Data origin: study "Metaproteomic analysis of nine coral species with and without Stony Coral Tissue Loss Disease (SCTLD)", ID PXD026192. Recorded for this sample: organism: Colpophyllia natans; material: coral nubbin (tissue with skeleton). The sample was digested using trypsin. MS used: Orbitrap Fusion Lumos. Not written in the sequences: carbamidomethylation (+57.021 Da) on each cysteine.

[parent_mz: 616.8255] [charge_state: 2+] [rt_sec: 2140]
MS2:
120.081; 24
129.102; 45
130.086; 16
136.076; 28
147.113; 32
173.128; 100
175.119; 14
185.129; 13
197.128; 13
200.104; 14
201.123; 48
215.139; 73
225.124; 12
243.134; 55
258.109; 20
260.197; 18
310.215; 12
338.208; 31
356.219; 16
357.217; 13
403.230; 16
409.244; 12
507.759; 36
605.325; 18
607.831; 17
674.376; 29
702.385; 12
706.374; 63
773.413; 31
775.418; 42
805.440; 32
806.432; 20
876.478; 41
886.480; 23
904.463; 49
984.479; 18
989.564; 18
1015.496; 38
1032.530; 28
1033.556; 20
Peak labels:
mz,ion
147.113,y1
260.197,y2
674.376,y6
775.418,y7
904.463,y8
1032.530,y9
201.123,b2
129.102,y1-H2O
130.086,y1-NH3
1015.496,y9-NH3
507.759,y9-H2O++
173.128,a2
Proposed peptides:
1. SLQETGEEVLK (confidence 99%)
Molecular formula: C52H89N13O21 | Precursor mass error: +5.6 ppm | Matched intensity: 42% | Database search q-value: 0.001 | Measured neutral mass: 1231.636 Da | Residues whose order the peaks leave open: S1-L2, G6-V9